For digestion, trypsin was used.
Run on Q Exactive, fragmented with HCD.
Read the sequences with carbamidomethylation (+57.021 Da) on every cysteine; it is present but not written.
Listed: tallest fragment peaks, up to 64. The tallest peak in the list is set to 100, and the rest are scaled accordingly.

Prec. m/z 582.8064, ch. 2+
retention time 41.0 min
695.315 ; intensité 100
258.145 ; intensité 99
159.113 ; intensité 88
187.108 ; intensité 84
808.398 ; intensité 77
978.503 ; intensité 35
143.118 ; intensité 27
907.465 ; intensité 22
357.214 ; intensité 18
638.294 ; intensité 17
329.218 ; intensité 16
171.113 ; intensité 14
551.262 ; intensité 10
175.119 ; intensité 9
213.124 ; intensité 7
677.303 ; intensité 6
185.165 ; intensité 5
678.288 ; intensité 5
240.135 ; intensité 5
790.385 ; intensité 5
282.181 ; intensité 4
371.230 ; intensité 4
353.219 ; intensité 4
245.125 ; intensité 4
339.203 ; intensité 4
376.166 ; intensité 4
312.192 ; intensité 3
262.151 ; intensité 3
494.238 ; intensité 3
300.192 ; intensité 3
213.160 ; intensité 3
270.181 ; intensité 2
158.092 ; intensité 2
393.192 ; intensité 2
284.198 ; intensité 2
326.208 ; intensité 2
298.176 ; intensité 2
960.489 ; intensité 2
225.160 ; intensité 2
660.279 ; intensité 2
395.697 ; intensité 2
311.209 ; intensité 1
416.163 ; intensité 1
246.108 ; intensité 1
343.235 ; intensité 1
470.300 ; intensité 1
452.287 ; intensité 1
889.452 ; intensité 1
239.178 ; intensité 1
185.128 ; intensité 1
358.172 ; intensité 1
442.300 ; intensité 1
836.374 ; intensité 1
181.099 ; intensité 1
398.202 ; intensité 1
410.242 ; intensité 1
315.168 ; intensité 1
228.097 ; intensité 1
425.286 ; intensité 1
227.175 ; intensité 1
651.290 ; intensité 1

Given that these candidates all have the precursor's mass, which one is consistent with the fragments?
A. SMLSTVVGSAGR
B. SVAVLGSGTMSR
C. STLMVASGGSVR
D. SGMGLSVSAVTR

B, that is, SVAVLGSGTMSR.

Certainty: 99%
Ions assigned: 143.118 internal VA-CO; 158.092 y1-NH3; 159.113 a2; 171.113 internal VA; 175.119 y1; 185.165 internal VL-CO; 187.108 b2; 213.160 internal VL; 228.097 internal SGT-H2O; 240.135 b3-H2O; 245.125 y2-NH3; 246.108 internal SGT; 258.145 b3; 262.151 y2; 270.181 internal VAV; 284.198 internal AVL; 315.168 internal LGSG; 329.218 a4; 339.203 b4-H2O; 357.214 b4; 376.166 y3-NH3; 393.192 y3; 395.697 y8-H2O²⁺; 442.300 a5; 452.287 b5-H2O; 470.300 b5; 494.238 y4; 551.262 y5; 638.294 y6; 677.303 y7-H2O; 678.288 y7-NH3; 695.315 y7; 790.385 y8-H2O; 808.398 y8; 889.452 y9-H2O; 907.465 y9; 960.489 y10-H2O; 978.503 y10